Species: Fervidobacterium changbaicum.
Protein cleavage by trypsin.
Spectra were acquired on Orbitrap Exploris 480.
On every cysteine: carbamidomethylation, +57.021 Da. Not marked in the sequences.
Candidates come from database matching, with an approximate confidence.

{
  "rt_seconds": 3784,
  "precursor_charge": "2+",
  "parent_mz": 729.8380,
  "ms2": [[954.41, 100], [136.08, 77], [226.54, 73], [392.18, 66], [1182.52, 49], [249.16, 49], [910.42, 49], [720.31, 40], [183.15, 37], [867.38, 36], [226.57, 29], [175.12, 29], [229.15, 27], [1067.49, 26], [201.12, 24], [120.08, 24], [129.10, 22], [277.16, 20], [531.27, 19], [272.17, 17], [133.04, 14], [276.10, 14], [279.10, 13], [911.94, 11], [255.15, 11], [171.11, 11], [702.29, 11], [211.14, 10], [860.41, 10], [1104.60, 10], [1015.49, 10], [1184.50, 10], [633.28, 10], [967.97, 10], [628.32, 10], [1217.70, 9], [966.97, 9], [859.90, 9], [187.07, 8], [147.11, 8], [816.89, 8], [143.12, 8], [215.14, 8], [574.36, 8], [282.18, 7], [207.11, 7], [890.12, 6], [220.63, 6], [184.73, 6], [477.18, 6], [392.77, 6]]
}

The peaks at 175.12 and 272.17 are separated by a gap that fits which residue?
Spacing 97.05 -> proline (P), residue mass 97.05.

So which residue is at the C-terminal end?
Arginine (R).

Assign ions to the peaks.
{"120.08": "Imm-F", "133.04": "Imm-C(cam)", "136.08": "Imm-Y", "175.12": "y1+", "201.12": "int IS", "249.16": "a2+", "255.15": "y2-NH3+", "272.17": "y2+", "277.16": "b2+", "279.10": "int YD", "392.18": "b3+", "633.28": "y5+", "702.29": "y6-H2O+", "720.31": "y6+", "867.38": "y7+", "954.41": "y8+", "1067.49": "y9+", "1182.52": "y10+"}

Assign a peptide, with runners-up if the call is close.
LYDISFSCSNPR
Chance of being right: 0.99
Other contenders: none found

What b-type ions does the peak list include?
b2 and b3.